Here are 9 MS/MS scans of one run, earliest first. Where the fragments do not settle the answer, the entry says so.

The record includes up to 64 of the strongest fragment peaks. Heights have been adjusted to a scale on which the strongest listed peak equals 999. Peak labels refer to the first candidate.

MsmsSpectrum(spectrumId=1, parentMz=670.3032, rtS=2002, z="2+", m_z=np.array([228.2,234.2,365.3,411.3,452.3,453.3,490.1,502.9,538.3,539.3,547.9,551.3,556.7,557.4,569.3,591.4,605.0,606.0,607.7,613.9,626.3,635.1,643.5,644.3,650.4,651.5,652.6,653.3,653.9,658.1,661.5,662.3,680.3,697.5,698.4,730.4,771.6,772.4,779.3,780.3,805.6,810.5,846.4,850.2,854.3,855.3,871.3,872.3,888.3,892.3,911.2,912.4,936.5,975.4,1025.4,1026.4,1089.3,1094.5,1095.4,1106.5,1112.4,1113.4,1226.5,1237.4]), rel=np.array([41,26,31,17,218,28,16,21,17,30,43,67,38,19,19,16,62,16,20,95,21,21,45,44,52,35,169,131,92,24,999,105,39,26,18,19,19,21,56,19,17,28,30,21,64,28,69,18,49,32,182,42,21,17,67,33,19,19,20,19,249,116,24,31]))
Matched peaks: [(228.2, "b2"), (234.2, "y2"), (365.3, "y3"), (452.3, "y4"), (453.3, "y4+i"), (551.3, "y5"), (556.7, "y10²⁺"), (613.9, "y11²⁺"), (661.5, "prec-H2O²⁺"), (772.4, "b7-NH3"), (854.3, "y7"), (855.3, "y7+i"), (871.3, "b8-NH3"), (872.3, "b8-NH3+i"), (888.3, "b8"), (911.2, "y8"), (912.4, "y8+i"), (975.4, "b9"), (1025.4, "y9"), (1026.4, "y9+i"), (1106.5, "b10"), (1112.4, "y10"), (1113.4, "y10+i"), (1226.5, "y11")]
Peptide: INSNGC(cam)E(me)VSMSK
Estimated probability: 85%
Alternatives: something unlisted (15%)

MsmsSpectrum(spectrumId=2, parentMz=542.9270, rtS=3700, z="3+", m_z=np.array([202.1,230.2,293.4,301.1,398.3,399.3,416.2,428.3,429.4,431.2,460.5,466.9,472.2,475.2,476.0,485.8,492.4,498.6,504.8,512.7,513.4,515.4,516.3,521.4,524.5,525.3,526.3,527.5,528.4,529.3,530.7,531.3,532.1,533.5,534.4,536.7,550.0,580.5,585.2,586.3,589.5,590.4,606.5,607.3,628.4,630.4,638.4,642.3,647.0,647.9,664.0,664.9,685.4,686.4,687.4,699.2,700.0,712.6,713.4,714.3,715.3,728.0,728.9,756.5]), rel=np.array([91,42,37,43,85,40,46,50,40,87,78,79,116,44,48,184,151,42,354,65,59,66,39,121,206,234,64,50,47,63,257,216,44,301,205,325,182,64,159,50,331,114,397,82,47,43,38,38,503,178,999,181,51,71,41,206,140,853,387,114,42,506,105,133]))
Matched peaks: [(202.1, "a3"), (230.2, "b3"), (301.1, "b4"), (416.2, "b5"), (472.2, "y3"), (485.8, "y12³⁺"), (492.4, "y7²⁺"), (504.8, "y13³⁺"), (529.3, "b6"), (550.0, "y8²⁺"), (585.2, "y4"), (586.3, "y4+i"), (606.5, "y9²⁺"), (664.0, "y10²⁺"), (728.0, "y12²⁺"), (756.5, "y13²⁺")]
Peptide: N(deam)GGADIDRIEIC(cam)HR
Estimated probability: 95%

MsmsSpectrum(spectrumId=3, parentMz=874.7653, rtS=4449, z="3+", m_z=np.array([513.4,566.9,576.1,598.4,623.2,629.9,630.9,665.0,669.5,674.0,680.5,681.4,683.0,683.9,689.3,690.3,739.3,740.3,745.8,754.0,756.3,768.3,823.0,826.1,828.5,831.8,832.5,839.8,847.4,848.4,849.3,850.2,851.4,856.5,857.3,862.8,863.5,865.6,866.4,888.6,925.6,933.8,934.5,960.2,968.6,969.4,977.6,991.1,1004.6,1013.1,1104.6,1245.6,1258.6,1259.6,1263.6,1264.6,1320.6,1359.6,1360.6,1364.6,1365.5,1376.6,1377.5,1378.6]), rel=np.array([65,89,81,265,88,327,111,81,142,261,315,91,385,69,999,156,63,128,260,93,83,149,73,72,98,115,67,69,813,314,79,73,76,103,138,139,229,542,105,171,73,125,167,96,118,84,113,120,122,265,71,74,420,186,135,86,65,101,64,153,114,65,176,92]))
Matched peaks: [(576.1, "b12²⁺"), (629.9, "y12²⁺"), (674.0, "b14-H2O²⁺"), (680.5, "y13²⁺"), (683.0, "b14²⁺"), (823.0, "b17-H2O²⁺"), (847.4, "y8"), (848.4, "y8+i"), (888.6, "b18²⁺"), (1245.6, "b13-H2O"), (1258.6, "y12"), (1259.6, "y12+i"), (1263.6, "b13"), (1264.6, "b13+i"), (1359.6, "y13"), (1360.6, "y13+i"), (1364.6, "b14"), (1365.5, "b14+i")]
Peptide: LAALHEDQGAGSITPSNIPAEAGC(pam)TK
Estimated probability: 35%
Alternatives: something unlisted (65%)

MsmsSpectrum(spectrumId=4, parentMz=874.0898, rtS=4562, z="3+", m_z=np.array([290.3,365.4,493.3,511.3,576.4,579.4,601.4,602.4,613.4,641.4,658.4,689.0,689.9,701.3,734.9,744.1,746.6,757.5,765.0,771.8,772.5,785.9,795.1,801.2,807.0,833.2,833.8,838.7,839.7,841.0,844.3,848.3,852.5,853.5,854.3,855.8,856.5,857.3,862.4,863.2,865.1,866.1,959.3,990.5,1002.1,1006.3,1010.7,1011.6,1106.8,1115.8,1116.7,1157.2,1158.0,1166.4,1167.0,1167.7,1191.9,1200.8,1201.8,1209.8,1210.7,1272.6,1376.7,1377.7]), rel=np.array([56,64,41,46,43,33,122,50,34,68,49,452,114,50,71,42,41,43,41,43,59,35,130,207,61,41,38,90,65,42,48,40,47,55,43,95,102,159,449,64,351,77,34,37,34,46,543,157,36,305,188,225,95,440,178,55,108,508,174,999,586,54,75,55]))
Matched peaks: [(579.4, "b10²⁺"), (601.4, "y6"), (602.4, "y6+i"), (689.0, "y13²⁺"), (1010.7, "b18²⁺"), (1115.8, "b20²⁺"), (1157.2, "b21-H2O²⁺ or b10"), (1166.4, "y11 or b21²⁺"), (1209.8, "b22²⁺"), (1376.7, "y13"), (1377.7, "y13+i")]
Peptide: YLQPHTTSDNSPLSHTPE(me)PLTSPS
Estimated probability: 35%
Alternatives: something unlisted (65%)

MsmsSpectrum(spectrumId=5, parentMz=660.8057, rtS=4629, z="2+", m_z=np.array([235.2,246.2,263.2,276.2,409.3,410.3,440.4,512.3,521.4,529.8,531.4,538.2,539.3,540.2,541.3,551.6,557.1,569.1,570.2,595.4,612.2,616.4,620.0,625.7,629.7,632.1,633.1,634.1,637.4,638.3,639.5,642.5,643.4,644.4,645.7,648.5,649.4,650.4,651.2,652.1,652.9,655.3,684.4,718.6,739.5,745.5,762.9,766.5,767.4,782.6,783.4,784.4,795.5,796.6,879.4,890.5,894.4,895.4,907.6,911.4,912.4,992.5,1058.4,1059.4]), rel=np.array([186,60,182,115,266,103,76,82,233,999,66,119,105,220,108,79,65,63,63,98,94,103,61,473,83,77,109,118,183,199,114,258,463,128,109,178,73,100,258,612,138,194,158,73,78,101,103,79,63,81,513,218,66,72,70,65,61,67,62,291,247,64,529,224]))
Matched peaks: [(235.2, "a2"), (246.2, "y2"), (263.2, "b2"), (409.3, "y3"), (529.8, "y8²⁺"), (538.2, "b4"), (540.2, "y4"), (638.3, "a5 or y5-NH3"), (652.1, "prec-H2O²⁺"), (655.3, "y5"), (783.4, "y6"), (784.4, "y6+i"), (895.4, "b7-NH3"), (911.4, "y7"), (1058.4, "y8"), (1059.4, "y8+i")]
Peptide: YVFQQN(deam)MYAR
Estimated probability: 95%

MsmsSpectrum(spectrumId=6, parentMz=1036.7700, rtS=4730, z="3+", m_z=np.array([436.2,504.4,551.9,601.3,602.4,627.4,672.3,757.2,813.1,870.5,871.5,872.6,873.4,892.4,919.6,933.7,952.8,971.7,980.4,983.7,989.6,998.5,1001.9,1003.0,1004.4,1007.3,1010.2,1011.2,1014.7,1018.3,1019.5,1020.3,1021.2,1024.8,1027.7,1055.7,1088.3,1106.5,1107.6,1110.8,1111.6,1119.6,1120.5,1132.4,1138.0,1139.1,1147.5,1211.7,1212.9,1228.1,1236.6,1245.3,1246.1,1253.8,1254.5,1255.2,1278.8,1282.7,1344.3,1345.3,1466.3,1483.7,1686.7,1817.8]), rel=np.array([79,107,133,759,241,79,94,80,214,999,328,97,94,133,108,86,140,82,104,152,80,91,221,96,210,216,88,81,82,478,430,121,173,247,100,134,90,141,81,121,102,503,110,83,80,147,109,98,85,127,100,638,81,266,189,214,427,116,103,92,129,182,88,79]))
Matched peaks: [(436.2, "y8²⁺"), (504.4, "y4"), (601.3, "y5"), (602.4, "y5+i"), (627.4, "b11²⁺"), (672.3, "y6"), (870.5, "y8"), (871.5, "y8+i"), (892.4, "b8"), (919.6, "y17-H2O²⁺"), (989.6, "b9-H2O"), (998.5, "y9"), (1001.9, "y18²⁺"), (1007.3, "b9"), (1106.5, "b10"), (1107.6, "b10+i"), (1119.6, "b20²⁺"), (1245.3, "b23-H2O²⁺"), (1254.5, "b23²⁺"), (1278.8, "y23²⁺"), (1483.7, "b13")]
Peptide: FSGEMPNEDVM(ox)DDPN(deam)SQEAQPTAPPMEK
Estimated probability: 55%
Alternatives: FSGEMPNEDVM(ox)DDPNSQEAQPTAPPMEK picked at isotope +1 (15%); FSGEMPNEDVM(ox)DDPNSQ(deam)EAQPTAPPMEK (15%)

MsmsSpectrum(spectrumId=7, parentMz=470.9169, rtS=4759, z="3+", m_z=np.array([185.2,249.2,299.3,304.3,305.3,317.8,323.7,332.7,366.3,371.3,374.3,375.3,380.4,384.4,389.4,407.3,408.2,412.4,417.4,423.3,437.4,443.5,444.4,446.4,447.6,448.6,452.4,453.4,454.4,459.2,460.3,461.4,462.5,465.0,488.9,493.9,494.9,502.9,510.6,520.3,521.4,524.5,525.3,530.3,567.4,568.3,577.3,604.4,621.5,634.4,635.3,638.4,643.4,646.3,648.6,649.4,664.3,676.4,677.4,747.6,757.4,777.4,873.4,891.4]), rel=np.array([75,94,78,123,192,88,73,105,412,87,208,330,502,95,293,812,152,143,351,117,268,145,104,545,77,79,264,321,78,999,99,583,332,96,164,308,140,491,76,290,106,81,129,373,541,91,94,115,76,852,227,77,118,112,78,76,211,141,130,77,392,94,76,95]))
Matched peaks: [(317.8, "y5²⁺"), (323.7, "b7-H2O²⁺"), (332.7, "b7²⁺"), (374.3, "y6²⁺"), (380.4, "b8-H2O²⁺"), (389.4, "b8²⁺"), (407.3, "y3"), (408.2, "y3+i"), (423.3, "b4"), (437.4, "b9-H2O²⁺ or y8-H2O²⁺"), (446.4, "b9²⁺ or y8²⁺"), (465.0, "prec-H2O³⁺"), (493.9, "b10-H2O²⁺"), (502.9, "b10²⁺"), (520.3, "y4"), (521.4, "y4+i"), (577.3, "b6"), (634.4, "y5"), (635.3, "y5+i"), (646.3, "b7-H2O"), (648.6, "y12²⁺"), (664.3, "b7"), (747.6, "y6"), (777.4, "b8"), (891.4, "b9 or y8")]
Peptide: N(deam)GHIPGSLNIPYK
Estimated probability: 95%

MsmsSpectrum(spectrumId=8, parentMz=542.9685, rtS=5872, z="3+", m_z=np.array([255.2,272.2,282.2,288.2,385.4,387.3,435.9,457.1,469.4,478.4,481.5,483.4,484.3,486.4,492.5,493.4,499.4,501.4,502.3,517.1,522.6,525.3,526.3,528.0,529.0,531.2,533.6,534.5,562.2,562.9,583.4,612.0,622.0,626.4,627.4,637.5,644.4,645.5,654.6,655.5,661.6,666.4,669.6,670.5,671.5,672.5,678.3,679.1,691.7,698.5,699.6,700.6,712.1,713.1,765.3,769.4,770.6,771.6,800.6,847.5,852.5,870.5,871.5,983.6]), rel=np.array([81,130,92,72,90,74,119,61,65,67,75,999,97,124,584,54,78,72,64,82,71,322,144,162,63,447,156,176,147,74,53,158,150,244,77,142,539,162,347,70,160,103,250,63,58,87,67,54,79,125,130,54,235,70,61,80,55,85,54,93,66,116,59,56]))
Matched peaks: [(255.2, "y2-NH3"), (272.2, "y2"), (288.2, "b2"), (385.4, "y3 or b7²⁺"), (387.3, "b3"), (435.9, "b8²⁺"), (469.4, "y4-NH3"), (483.4, "b9-H2O²⁺"), (486.4, "y4"), (492.5, "b9²⁺"), (525.3, "y5-H2O"), (526.3, "y5-H2O+i"), (583.4, "b5"), (612.0, "y12-H2O²⁺"), (622.0, "b12²⁺"), (626.4, "y6-H2O"), (644.4, "y6"), (645.5, "y6+i"), (661.6, "y13-H2O²⁺"), (669.6, "b13-H2O²⁺"), (769.4, "b7"), (852.5, "b8-H2O"), (870.5, "b8"), (871.5, "b8+i"), (983.6, "b9")]
Peptide: LC(pam)VPVGETITGTLPR
Estimated probability: 75%
Alternatives: something unlisted (25%)

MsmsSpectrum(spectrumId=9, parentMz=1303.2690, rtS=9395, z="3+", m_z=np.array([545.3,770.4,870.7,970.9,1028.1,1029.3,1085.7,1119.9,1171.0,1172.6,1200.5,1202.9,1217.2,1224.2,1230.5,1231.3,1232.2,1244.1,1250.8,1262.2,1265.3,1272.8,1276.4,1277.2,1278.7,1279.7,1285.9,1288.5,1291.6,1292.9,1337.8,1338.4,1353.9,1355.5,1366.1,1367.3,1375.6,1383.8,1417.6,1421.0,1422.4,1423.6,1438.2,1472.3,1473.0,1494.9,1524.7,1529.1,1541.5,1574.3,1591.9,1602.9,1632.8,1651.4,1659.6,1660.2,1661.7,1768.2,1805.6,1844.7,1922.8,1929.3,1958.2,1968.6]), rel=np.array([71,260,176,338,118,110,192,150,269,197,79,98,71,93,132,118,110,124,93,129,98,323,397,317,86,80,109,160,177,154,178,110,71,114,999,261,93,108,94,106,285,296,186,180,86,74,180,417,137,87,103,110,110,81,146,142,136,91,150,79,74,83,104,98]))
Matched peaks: no ion series assigned
Peptide: unassigned

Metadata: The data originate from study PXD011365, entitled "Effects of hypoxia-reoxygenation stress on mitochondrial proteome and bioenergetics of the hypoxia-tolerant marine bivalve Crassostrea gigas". organism=Magallana gigas. Experimental condition: material: gill mitochondria; extract: phosphoprotein-enriched mitochondrial proteins. For digestion, trypsin was used. Frag. method: CID. Fragment masses are of low resolution, good to about 0.5 m/z.